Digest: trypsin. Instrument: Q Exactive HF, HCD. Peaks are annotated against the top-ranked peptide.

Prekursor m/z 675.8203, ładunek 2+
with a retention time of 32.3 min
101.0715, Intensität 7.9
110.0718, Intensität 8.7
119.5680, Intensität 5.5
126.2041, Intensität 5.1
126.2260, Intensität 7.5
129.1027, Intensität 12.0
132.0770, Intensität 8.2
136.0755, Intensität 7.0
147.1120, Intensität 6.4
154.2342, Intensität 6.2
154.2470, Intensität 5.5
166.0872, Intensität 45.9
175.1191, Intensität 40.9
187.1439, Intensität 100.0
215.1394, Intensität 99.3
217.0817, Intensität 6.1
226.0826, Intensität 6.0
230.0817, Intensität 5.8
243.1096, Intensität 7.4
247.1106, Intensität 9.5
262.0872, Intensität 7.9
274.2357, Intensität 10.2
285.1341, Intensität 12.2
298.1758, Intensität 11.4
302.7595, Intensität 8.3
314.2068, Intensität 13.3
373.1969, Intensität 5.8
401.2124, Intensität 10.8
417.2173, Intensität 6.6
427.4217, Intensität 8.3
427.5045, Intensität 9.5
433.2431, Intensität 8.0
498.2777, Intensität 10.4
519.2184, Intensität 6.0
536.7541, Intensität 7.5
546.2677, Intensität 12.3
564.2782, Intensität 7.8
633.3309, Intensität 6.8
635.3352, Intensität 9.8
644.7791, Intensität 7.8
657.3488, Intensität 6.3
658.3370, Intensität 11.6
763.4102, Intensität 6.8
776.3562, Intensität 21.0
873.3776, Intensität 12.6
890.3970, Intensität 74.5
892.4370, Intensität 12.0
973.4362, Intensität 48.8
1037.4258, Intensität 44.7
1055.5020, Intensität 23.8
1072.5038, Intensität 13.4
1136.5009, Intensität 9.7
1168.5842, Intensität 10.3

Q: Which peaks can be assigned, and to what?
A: 175.1191 = y1, 417.2173 = y3, 546.2677 = y4, 776.3562 = y6, 890.3970 = y7, 1037.4258 = y8, 519.2184 = y8++, 1136.5009 = y9, 215.1394 = b2, 314.2068 = b3, 873.3776 = y7-NH3, 973.4362 = y8-CH4SO, 1072.5038 = y9-CH4SO, 187.1439 = a2, 243.1096 = internal-NQ, 247.1106 = internal-VM(ox), 262.0872 = internal-M(ox)N, 101.0715 = Imm-Q

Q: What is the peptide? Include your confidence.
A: TLVM(ox)NTEENQR
Chance of being right: 99%
Not ruled out: none